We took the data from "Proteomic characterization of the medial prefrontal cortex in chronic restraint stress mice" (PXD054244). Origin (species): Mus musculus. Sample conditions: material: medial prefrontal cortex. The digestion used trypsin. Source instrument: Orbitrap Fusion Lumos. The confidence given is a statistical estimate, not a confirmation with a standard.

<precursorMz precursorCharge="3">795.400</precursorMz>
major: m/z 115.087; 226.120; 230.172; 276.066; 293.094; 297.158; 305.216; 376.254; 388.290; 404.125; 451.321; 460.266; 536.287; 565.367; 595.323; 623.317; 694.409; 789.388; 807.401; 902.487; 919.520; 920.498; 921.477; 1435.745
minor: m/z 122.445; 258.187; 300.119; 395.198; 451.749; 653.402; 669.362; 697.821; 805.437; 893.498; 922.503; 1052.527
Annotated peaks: b6 (920.498), b5 (807.401), y5 (919.520), b3 (623.317), y3 (694.409), y2 (565.367), y1 (451.321), PQ internal (226.120), y5(2+) (460.266), b2 (536.287), whole tag (305.216), C[+57.0215]D internal (276.066), C[+57.0215]DQ internal (404.125), b6-18 (902.487), b1 (376.254), y8(2+) (595.323), APQ internal (297.158), y5-17(2+) (451.749), y4-17 (805.437)
Peptide call: [+304.2071]-AC[+57.0215]SPSLC[+57.0215]DQAAPQENK[+304.2071]
Probability: 0.99
PTMs: a TMTpro tag on the N-terminus, carbamidomethylation on C2, carbamidomethylation on C7 and a TMTpro tag on K16; Chemical formula: C86[13C]14H164N24[15N]4O34S2; Monoisotopic mass: 2383.1757 Da; Explained intensity: 71%; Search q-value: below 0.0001; Protein: A kinase anchor protein 11 (Akap11, E9Q777); Protein positions: 908-923